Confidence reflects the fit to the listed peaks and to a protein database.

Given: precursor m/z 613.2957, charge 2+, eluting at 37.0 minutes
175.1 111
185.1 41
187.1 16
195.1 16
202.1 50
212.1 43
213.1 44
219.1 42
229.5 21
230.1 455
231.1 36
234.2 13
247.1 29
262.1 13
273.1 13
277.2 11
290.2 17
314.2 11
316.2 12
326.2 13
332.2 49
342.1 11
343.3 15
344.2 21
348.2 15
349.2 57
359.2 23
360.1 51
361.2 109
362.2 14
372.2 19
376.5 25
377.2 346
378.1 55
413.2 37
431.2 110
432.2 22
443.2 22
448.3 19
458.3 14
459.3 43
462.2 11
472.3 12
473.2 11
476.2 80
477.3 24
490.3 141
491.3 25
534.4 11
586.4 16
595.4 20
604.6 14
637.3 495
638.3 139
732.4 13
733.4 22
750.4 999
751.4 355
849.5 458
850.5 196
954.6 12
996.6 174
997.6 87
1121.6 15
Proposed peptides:
#1 DNFVLFEADR [99%]
Mods: none | Formula: C55H80N14O18 | Calculated monoisotopic mass: 1224.5775 Da | Explained intensity: 86% | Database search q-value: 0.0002 | Residues whose order the peaks leave open: D1-N2
Peaks accounted for:
175.1 111 y1
185.1 41 ?
187.1 16 ?
195.1 16 ?
202.1 50 a2
212.1 43 b2-H2O
213.1 44 b2-NH3
219.1 42 ?
229.5 21 ?
230.1 455 b2
231.1 36 ?
234.2 13 ?
247.1 29 ?
262.1 13 ?
273.1 13 ?
277.2 11 ?
290.2 17 y2
314.2 11 ?
316.2 12 ?
326.2 13 ?
332.2 49 ?
342.1 11 ?
343.3 15 ?
344.2 21 y3-NH3
348.2 15 ?
349.2 57 a3
359.2 23 b3-H2O
360.1 51 b3-NH3
361.2 109 y3
362.2 14 y3 iso1
372.2 19 ?
376.5 25 ?
377.2 346 b3
378.1 55 b3 iso1
413.2 37 ?
431.2 110 ?
432.2 22 ?
443.2 22 ?
448.3 19 ?
458.3 14 ?
459.3 43 b4-NH3
462.2 11 ?
472.3 12 ?
473.2 11 ?
476.2 80 b4
477.3 24 b4 iso1
490.3 141 y4
491.3 25 y4 iso1
534.4 11 ?
586.4 16 ?
595.4 20 ?
604.6 14 ?
637.3 495 y5
638.3 139 y5 iso1
732.4 13 ?
733.4 22 y6-NH3
750.4 999 y6
751.4 355 y6 iso1
849.5 458 y7
850.5 196 y7 iso1
954.6 12 ?
996.6 174 y8
997.6 87 y8 iso1
1121.6 15 ?

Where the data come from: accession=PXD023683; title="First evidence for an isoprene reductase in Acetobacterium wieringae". Recorded for this sample: organism: enrichment culture (Acetobacterium wieringae and Comamonas sp.); material: cells; medium: H2/bicarbonate minimal medium; treatment: no isoprene; time: 10 days. Peptides were generated by digestion with trypsin. Instrument used: Orbitrap Fusion Lumos. Fragmentation used: HCD. MS2 resolution: low (0.5 m/z tolerance).